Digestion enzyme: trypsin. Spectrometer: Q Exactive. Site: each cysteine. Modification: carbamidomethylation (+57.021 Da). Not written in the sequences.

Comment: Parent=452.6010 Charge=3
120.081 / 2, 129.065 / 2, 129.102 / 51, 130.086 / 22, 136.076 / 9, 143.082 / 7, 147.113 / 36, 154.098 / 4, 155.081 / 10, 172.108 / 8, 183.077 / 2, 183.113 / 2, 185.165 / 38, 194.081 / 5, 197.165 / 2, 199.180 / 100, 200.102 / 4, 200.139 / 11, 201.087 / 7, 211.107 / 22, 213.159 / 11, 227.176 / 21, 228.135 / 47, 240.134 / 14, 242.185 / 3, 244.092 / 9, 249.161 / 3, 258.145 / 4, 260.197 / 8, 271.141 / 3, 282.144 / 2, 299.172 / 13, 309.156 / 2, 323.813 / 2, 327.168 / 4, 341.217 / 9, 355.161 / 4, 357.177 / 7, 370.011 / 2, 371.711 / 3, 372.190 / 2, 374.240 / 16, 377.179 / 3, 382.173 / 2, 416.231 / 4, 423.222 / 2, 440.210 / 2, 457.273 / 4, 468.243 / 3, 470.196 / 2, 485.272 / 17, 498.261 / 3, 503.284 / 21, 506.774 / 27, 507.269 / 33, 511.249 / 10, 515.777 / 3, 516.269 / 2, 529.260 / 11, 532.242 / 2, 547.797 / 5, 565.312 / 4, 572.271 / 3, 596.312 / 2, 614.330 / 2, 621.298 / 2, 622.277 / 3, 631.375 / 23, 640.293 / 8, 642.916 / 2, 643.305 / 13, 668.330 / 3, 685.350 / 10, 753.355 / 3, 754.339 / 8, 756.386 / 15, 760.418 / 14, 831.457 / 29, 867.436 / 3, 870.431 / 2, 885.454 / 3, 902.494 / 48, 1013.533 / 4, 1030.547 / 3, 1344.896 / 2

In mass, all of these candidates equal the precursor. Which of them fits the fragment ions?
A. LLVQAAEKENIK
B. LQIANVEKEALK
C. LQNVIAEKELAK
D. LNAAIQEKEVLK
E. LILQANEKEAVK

Choice A (LLVQAAEKENIK).

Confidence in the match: high, 99%
Identified fragments:
199.180 → a2
129.102 → y1-H2O
902.494 → y8
228.135 → internal VQ
185.165 → internal LV-CO
147.113 → y1
507.269 → y9-NH3(2+)
831.457 → y7
506.774 → y9-H2O(2+)
631.375 → y5
130.086 → y1-NH3
227.176 → b2
503.284 → y4
485.272 → y4-H2O
374.240 → y3
240.134 → internal EK-H2O
760.418 → y6
299.172 → internal VQA
200.139 → internal VQ-CO
213.159 → internal LV
341.217 → internal LVQ
244.092 → internal EN
260.197 → y2
172.108 → internal QA-CO
143.082 → internal AA
201.087 → internal AE
357.177 → internal ENI
258.145 → internal EK
200.102 → internal QA
1013.533 → y9-NH3
565.312 → y10(2+)
416.231 → y7(2+)
371.711 → y6-H2O(2+)
1030.547 → y9
515.777 → y9(2+)
242.185 → y2-H2O
271.141 → internal QAA
183.077 → internal AE-H2O
372.190 → internal KEN